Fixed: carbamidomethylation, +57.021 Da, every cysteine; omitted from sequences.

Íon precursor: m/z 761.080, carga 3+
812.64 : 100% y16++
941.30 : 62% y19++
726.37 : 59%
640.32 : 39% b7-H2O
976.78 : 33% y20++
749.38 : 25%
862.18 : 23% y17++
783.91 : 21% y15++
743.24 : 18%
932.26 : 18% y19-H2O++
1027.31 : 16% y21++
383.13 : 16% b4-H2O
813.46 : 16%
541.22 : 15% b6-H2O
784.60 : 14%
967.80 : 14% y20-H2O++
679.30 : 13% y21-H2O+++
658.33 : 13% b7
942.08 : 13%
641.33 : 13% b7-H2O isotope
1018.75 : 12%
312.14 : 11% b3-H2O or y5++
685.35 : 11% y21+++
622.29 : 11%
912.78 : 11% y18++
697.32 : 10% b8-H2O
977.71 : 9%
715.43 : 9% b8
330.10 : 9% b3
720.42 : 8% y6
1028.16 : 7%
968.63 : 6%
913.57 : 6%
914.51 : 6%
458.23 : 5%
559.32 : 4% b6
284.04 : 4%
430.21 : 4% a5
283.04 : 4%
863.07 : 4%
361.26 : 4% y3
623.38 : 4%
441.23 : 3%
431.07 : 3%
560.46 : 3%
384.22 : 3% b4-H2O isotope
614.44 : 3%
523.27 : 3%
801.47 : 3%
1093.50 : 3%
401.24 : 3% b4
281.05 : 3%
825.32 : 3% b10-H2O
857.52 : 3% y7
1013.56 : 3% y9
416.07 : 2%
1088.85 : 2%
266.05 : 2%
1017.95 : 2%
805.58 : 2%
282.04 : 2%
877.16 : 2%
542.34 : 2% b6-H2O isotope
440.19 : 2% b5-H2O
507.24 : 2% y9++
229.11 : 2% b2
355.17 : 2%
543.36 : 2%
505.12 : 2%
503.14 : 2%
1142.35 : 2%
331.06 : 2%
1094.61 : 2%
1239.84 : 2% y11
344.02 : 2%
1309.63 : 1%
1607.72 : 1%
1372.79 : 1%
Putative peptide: DLTAGTVGGAAQLLVGHPFDTIK [0.50] / DLTAGTVGGAAQLIVGHPFDTIK [0.50]
The sequence fits with Ile and with Leu.

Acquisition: This sample is of Populus tremula x Populus alba origin. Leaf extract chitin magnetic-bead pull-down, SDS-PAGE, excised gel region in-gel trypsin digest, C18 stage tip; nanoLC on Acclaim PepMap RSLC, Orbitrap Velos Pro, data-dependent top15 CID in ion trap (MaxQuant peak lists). Sample details: strain: INRA 717-1B4; material: leaf; extract: chitin bead affinity pull-down, SDS-PAGE gel slice in-gel tryptic digest. Protein cleavage by trypsin. Source instrument: LTQ Orbitrap Velos. MS2 resolution: low (0.5 m/z tolerance).